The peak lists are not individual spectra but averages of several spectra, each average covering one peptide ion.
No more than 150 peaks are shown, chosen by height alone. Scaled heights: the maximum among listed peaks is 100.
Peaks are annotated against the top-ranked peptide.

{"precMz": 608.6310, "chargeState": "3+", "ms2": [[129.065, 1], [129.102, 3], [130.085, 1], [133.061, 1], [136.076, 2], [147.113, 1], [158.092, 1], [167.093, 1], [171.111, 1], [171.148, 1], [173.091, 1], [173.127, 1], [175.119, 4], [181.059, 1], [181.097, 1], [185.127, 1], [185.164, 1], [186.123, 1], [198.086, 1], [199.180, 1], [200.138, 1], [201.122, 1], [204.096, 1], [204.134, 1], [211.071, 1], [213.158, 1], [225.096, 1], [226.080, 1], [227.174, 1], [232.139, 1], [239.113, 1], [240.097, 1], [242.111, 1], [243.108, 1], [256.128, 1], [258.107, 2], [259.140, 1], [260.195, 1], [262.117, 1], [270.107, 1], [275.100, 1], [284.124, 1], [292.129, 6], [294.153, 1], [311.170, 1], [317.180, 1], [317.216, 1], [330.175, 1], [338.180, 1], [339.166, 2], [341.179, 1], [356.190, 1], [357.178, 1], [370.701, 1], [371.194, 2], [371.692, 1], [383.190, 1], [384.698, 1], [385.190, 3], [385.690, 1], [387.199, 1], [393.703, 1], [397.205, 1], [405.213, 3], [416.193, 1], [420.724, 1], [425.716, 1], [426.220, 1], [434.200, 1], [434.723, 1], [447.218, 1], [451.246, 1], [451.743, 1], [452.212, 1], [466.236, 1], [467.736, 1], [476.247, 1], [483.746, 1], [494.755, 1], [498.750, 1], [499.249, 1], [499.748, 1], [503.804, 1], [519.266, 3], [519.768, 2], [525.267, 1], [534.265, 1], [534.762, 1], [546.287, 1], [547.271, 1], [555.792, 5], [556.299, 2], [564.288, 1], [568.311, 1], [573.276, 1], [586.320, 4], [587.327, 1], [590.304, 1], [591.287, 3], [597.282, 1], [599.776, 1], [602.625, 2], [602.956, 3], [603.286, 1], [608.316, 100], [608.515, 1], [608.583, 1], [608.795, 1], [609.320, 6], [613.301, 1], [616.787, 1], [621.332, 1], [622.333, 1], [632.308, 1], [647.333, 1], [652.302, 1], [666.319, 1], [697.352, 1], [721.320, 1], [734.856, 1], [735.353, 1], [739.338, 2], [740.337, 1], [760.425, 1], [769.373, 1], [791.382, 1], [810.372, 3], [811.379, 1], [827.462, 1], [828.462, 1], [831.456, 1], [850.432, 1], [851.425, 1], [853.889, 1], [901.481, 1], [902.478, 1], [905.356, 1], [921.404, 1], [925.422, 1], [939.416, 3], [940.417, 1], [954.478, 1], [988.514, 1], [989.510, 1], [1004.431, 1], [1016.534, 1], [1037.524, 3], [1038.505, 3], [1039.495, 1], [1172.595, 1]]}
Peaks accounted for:
175.119 → y1
338.180 → y2
466.236 → y3
652.302 → y5
739.338 → y6
810.372 → y7
939.416 → y8
616.787 → y10++
666.319 → y11++
734.856 → y12++
791.382 → y13++
243.108 → b2
356.190 → b3
393.703 → b6++
1172.595 → b10
158.092 → y1-NH3
721.320 → y6-H2O
921.404 → y8-H2O
225.096 → b2-H2O
226.080 → b2-NH3
339.166 → b3-NH3
769.373 → b6-NH3
384.698 → b6-H2O++
385.190 → b6-NH3++
434.723 → b7-NH3++
498.750 → b8-H2O++
499.249 → b8-NH3++
534.265 → b9-H2O++
534.762 → b9-NH3++
602.625 → parent-H2O+++
602.956 → parent-NH3+++
136.076 → imm. Y
385.690 → b6-NH3++ 13C
499.748 → b8-NH3++ 13C
603.286 → parent-NH3+++ 13C
735.353 → y12++ 13C
740.337 → y6 13C
811.379 → y7 13C
940.417 → y8 13C
First choice: QNLHVH(+57.02)VEASGEQYR
How sure: fairly high
Modifications: carbamidomethylation on H6 | Molecular formula: C77H118N26O26 | Explained intensity: 17% | Bond coverage: 12 of 14

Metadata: The sample was taken from Escherichia coli. The experiment used HCD for fragmentation.